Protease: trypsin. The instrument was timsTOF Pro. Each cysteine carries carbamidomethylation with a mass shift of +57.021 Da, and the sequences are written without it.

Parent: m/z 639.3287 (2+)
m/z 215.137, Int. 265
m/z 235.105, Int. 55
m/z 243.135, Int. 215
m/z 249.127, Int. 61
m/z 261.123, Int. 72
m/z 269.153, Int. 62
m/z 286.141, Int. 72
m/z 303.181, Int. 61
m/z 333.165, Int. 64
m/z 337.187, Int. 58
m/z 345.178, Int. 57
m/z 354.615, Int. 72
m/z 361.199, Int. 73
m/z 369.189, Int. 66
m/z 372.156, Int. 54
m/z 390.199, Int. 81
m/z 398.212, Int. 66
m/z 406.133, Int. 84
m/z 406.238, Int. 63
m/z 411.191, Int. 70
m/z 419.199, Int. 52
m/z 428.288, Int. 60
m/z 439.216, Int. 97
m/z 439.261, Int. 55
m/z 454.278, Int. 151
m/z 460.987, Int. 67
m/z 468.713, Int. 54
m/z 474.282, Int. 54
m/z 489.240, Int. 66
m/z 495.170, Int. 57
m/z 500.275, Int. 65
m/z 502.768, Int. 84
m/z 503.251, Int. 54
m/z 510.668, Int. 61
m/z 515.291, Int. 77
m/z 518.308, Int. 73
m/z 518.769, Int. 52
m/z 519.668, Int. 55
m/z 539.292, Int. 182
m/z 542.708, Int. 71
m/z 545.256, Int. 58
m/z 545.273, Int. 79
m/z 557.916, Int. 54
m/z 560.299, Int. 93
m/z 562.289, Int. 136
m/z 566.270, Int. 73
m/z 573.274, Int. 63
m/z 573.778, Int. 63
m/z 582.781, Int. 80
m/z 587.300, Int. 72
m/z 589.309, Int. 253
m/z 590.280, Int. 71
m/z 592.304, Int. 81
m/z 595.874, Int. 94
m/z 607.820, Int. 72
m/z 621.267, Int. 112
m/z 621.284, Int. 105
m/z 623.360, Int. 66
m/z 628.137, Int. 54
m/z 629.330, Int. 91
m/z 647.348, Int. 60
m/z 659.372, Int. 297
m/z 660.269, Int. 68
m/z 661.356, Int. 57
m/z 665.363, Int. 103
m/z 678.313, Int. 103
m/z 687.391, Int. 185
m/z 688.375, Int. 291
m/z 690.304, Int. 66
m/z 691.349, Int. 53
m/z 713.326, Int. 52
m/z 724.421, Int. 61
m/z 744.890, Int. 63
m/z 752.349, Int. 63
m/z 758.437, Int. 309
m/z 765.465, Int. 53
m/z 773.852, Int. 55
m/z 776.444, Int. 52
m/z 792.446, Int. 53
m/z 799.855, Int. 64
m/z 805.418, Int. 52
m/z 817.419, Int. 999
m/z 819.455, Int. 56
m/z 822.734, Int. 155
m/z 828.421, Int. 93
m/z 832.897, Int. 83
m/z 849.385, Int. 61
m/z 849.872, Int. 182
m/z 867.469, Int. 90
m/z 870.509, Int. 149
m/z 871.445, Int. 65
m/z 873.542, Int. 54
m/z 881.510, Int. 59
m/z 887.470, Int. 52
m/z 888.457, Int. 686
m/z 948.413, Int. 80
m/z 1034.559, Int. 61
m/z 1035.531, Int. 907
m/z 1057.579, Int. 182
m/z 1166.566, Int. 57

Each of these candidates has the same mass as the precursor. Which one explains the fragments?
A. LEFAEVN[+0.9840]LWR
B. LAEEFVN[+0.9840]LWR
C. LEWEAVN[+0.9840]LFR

A; LEFAEVN[+0.9840]LWR. Series b and y, matched ions: 11 for A, 6 for B and 3 for C.

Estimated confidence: 99%
Peak annotations:
215.137: a2
243.135: b2
361.199: y2
390.199: b3
474.282: y3
562.289: a5
573.778: y9-H2O++
582.781: y9++
589.309: y4
590.280: b5
688.375: y5
817.419: y6
871.445: y7-NH3
888.457: y7
1035.531: y8